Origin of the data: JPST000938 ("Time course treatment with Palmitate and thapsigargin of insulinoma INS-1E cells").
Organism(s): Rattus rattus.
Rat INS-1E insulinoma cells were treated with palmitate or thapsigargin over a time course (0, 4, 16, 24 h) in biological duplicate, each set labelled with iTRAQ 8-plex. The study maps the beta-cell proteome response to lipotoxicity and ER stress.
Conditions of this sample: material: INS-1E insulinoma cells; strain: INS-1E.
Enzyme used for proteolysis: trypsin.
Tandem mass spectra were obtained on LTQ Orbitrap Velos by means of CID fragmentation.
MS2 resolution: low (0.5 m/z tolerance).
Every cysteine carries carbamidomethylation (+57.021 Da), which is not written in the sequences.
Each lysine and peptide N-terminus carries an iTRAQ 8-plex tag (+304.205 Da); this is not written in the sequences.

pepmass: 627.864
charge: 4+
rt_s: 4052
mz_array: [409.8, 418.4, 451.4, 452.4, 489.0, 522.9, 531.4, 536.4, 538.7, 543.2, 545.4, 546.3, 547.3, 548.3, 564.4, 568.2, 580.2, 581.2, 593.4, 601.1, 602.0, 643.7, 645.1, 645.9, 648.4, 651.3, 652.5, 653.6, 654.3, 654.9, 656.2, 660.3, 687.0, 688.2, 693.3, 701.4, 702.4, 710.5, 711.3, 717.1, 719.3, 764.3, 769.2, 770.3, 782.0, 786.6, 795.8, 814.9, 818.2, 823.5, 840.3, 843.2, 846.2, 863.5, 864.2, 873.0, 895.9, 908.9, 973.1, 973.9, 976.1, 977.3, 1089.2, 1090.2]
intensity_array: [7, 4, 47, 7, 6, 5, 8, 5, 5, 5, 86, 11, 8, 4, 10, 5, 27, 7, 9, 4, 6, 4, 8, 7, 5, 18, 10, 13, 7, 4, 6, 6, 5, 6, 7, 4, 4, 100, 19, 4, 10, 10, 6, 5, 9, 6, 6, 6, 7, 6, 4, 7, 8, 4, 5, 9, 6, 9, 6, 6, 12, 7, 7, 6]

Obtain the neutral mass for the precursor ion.
2507.427 Da, i.e. (m/z − 1.00728) × 4.

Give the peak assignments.
| m/z | ion |
|---|---|
| 451.4 | y1 |
| 452.4 | y1 13C |
| 545.4 | b7++ |
| 580.2 | y2 |
| 581.2 | y2 13C |
| 651.3 | y3 |
| 653.6 | y10++ |
| 660.3 | b3 |
| 710.5 | y11++ |
| 764.3 | y4 |
| 863.5 | y5 |

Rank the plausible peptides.
  LELSDNIISGGLEVLAEK [99%]

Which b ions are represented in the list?
b3 and b7.

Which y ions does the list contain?
y1, y2, y3, y4, y5, y10 and y11.

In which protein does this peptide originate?
Acidic leucine-rich nuclear phosphoprotein 32 family member E (Anp32e, Q5XIE0, Rattus norvegicus), residues 69 to 86.